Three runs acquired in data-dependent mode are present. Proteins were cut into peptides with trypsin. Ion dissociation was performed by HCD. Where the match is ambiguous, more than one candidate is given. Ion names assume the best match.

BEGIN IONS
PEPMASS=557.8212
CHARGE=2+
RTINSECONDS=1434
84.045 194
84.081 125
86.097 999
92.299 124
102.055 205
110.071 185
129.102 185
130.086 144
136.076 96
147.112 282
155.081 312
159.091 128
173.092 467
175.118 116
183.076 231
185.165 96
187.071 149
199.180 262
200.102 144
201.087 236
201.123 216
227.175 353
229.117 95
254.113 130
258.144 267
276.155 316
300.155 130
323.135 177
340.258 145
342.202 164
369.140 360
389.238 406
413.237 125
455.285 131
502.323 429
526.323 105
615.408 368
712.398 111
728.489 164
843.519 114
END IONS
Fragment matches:
84.045 imm. E-H2O
84.081 imm. K-NH3
86.097 imm. L/I
102.055 a1
129.102 y1-H2O
130.086 y1-NH3
147.112 y1
173.092 a2
183.076 b2-H2O
187.071 int AD
199.180 int II-CO
201.087 b2
201.123 int DI-CO
227.175 int II
229.117 int DI
254.113 b3-H2O
258.144 y2-H2O
276.155 y2
300.155 int ADI
340.258 int IIL
342.202 int DII
369.140 b4-H2O
389.238 y3
413.237 int ADII
455.285 int DIIL
502.323 y4
615.408 y5
728.489 y6
843.519 y7
Top candidate: EAADIILLEK, probability 99%
Elemental formula: C50H87N11O17
Monoisotopic mass: 1113.6281 Da
Bond coverage: 8 of 9